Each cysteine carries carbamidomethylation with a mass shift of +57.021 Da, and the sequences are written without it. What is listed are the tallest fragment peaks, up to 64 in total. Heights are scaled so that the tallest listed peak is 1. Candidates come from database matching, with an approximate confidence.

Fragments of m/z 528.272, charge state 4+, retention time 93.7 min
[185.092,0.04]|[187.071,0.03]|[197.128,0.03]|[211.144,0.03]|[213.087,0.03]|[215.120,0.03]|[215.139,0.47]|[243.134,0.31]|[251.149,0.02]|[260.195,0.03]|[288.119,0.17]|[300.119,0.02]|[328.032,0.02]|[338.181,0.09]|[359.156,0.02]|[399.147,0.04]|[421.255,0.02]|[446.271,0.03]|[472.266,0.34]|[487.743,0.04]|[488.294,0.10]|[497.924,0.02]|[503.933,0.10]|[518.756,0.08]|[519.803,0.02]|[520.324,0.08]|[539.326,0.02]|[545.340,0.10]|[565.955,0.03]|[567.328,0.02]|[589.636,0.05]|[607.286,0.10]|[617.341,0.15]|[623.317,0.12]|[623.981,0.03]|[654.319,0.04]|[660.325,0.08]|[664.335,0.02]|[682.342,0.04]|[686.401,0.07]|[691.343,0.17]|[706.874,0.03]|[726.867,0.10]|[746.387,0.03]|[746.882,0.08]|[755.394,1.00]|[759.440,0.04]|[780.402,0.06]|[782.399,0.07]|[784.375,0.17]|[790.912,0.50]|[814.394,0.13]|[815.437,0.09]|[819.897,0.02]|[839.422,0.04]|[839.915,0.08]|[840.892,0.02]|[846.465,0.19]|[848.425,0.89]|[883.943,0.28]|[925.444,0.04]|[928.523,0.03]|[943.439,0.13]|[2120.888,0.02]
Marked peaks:
ion	m/z
y12++	755.394
y14++	848.425
y13++	790.912
a2	215.139
b2	243.134
y15++	883.943
internal TAD	288.119
y5	617.341
y16+++	623.317
y12+++	503.933
y4	488.294
y12-NH3++	746.882
y14-NH3++	839.915
y13-NH3++	782.399
y6	780.402
y15+++	589.636
y7-H2O	925.444
y14-H2O++	839.422
y12-H2O++	746.387
y14+++	565.955
internal AD	187.071
y11++	706.874
internal TADA	359.156
internal PARLE	567.328
Putative peptide: LETADAPARLEYYENARK
Confidence: very strong
Modifications: none
Elemental formula: C92H144N26O31
Matched intensity: 64%
Protein's organism: Homo sapiens
Neutral mass: 2109.059 Da

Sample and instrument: The sample under study is from Homo sapiens. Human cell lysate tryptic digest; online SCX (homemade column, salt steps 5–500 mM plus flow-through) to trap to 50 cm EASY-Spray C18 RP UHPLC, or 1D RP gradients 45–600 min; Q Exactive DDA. The sample: material: cell lysate tryptic digest; method: 1D RP UHPLC-MS/MS, 360 min gradient. enzyme=trypsin. Fragment ions were generated by HCD.